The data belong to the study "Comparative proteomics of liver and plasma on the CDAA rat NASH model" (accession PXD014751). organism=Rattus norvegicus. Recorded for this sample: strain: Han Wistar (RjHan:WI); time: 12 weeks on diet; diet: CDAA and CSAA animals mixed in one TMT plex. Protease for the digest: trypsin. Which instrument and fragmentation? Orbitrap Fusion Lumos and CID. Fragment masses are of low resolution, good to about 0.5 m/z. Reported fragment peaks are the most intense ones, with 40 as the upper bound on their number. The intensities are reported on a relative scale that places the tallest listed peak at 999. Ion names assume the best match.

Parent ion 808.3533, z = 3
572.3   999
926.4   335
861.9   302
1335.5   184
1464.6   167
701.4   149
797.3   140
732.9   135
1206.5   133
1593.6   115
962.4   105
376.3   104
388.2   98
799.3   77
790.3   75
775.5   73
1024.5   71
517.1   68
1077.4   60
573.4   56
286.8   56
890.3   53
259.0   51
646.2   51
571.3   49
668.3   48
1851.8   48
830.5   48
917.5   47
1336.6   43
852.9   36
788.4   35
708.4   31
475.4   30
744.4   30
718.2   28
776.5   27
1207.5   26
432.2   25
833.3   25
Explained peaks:
| m/z | ion |
|---|---|
| 376.3 | y(1) +K[+229.1629] |
| 475.4 | y(2) +V |
| 572.3 | y(3) +P |
| 286.8 | y(3)^2 |
| 701.4 | y(4) +E |
| 830.5 | y(5) +E |
| 718.2 | b(4) |
| 833.3 | b(5) +D |
| 962.4 | b(6) +E |
| 1077.4 | b(7) +D |
| 1206.5 | b(8) +E |
| 1335.5 | b(9) +E |
| 668.3 | b(9)^2 |
| 1464.6 | b(10) +E |
| 732.9 | b(10)^2 |
| 1593.6 | b(11) +E |
| 797.3 | b(11)^2 |
| 861.9 | b(12)^2 +E |
| 1851.8 | b(13) +E |
| 926.4 | b(13)^2 |
| 571.3 | b(3)-H2O |
| 788.4 | b(11)-H2O^2 |
| 852.9 | b(12)-H2O^2 |
| 917.5 | b(13)-H2O^2 |
| 573.4 | y(3) iso1 |
| 1207.5 | b(8) iso1 |
| 1336.6 | b(9) iso1 |
ID: [+229.1629]-EDDEDEDEEEEEEPVK[+229.1629]
Posterior probability: 0.99
Close rivals: none found
Modified residues: a TMT 6/10/11-plex tag on the N-terminus and a TMT 6/10/11-plex tag on K16
Explained intensity: 83%
Bonds covered: 12 of 15
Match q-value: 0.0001
Protein's organism: Rattus norvegicus
Neutral mass: 2422.038 Da
Stretches of unproven order: E1-E4